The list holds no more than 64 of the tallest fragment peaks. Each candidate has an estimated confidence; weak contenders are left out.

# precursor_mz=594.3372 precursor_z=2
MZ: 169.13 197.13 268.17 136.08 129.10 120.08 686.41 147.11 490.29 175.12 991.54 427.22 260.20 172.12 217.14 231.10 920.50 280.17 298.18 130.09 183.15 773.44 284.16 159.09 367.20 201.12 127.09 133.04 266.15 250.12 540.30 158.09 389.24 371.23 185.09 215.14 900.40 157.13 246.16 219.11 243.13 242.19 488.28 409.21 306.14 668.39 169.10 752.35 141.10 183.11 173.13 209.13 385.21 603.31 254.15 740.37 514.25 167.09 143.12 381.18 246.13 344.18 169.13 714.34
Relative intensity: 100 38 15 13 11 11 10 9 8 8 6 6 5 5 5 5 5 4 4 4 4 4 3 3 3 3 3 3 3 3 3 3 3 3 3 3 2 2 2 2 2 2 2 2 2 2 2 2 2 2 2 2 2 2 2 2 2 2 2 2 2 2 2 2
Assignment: [+26.0157]-AVAFSPVTELK
Confidence: probable
Monoisotopic mass: 1186.6598 Da
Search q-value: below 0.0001
Protein match: ATP-dependent 6-phosphofructokinase, liver type (PFKL, P17858)
Residues: 716-726
Taxon: Homo sapiens
Neutral mass: 1186.660 Da
Order not shown by the fragments: A1-V2, P6-V7
Fragment assignments: 147.11 y1 +K | 260.20 y2 +L | 389.24 y3 +E | 490.29 y4 +T | 686.41 y6 +PV | 773.44 y7 +S | 920.50 y8 +F | 991.54 y9 +A | 197.13 b2 +[+26.0157]-AV | 268.17 b3 +A | 129.10 y1-H2O | 130.09 y1-NH3 | 242.19 y2-H2O | 371.23 y3-H2O | 668.39 y6-H2O | 169.13 a2 | 173.13 internal-VT-CO | 183.11 internal-VT-H2O | 185.09 internal-SP | 201.12 internal-VT | 215.14 internal-EL-CO | 219.11 internal-AF | 231.10 internal-TE | 243.13 internal-EL | 266.15 internal-SPV-H2O | 280.17 internal-PVT-H2O | 284.16 internal-SPV | 298.18 internal-PVT | 306.14 internal-AFS | 344.18 internal-TEL | 385.21 internal-SPVT | 427.22 internal-PVTE | 540.30 internal-PVTEL | 120.08 imm. F

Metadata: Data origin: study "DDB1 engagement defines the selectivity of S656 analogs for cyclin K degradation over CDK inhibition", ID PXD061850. The sample under study is from Homo sapiens. Conditions of this sample: strain: OCI-AML5; material: cells. The peptides come from proteins digested with trypsin. How were the spectra acquired? On Q Exactive HF, using HCD.